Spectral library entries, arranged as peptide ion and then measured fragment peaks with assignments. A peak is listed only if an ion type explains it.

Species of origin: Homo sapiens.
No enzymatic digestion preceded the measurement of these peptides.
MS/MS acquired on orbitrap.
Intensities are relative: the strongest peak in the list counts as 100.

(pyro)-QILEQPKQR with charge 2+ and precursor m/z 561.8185
84.045 4 a1
84.082 4 K-NH3 immonium
86.097 43 L/I immonium
101.071 5 Q immonium
102.056 4 E immonium
112.087 3 R-NH3 immonium
175.120 16 y1
197.129 5 a2
215.140 5 int. LE-CO
226.154 3 int. PK
240.098 4 int. EQ-H2O
243.135 9 int. LE
258.109 4 int. EQ
303.177 5 y2
310.214 4 a3
338.208 13 b3
431.273 4 y3
467.253 5 b4
528.325 64 y4
552.819 3 prec-H2O 2+
553.309 3 prec-NH3 2+
639.363 15 y5-NH3
656.386 13 y5
767.415 10 y6-H2O
785.428 29 y6
898.521 14 y7
1122.632 100 prec
Confidence in the match: 0.99

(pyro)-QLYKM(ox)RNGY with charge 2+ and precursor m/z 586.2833
84.044 14 a1
84.082 47 K-NH3 immonium
86.097 40 L/I immonium
136.076 100 Y immonium
221.092 23 y2-H2O
509.250 17 y4
592.285 52 y5-CH4SO
656.285 23 y5
720.380 24 y6-CH4SO
784.380 22 y6
947.445 12 y7
Confidence in the match: 0.99

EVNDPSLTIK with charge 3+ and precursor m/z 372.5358
84.044 21 E-H2O immonium
84.081 19 K-NH3 immonium
86.097 100 L/I immonium
87.056 13 N immonium
88.040 10 D immonium
102.056 9 a1
129.102 34 y1-H2O
130.087 19 y1-NH3
147.113 45 y1
185.092 7 int. PS
187.144 22 int. LT-CO
201.124 23 a2
202.082 9 int. ND-CO
211.108 17 b2-H2O
215.139 8 int. LT
230.078 19 int. ND
260.197 20 y2
325.150 16 b3-H2O
329.709 10 y6 2+
361.246 37 y3
440.180 19 b4-H2O
456.316 8 y4-H2O
458.186 9 b4
474.329 31 y4
561.362 16 y5
640.402 19 y6-H2O
658.414 10 y6
Confidence in the match: 0.99

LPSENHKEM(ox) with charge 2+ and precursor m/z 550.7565
86.097 11 L/I immonium
157.098 2 int. PS-CO
166.053 7 y1
183.150 9 a2
185.092 4 int. PS
211.144 5 b2
266.161 2 int. HK
277.086 4 y2-H2O
295.096 2 y2
423.192 5 y3
542.246 2 prec-NH3 2+
560.248 4 y4
674.293 5 y5
693.331 3 int. PSENHK
785.319 1 y6-H2O
803.334 3 y6
806.411 1 b7
826.374 7 y7-CH4SO
872.352 7 y7-H2O
873.343 2 y7-NH3
890.369 33 y7
923.420 22 y8-CH4SO
969.403 15 y8-H2O
987.418 100 y8
1100.500 30 prec
Confidence in the match: 0.99

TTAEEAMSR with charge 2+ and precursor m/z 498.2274
74.061 11 a1
84.045 3 E-H2O immonium
145.097 6 int. TA-CO
155.082 3 int. TA-H2O
173.092 11 int. TA
175.107 34 a2
185.092 25 b2-H2O
201.087 8 int. AE
203.103 28 b2
256.129 13 b3-H2O
262.152 6 y2
330.128 3 int. AEE
393.190 10 y3
464.228 22 y4
575.260 2 y5-H2O
593.271 41 y5
722.315 44 y6
793.351 100 y7
894.399 7 y8
Confidence in the match: 0.99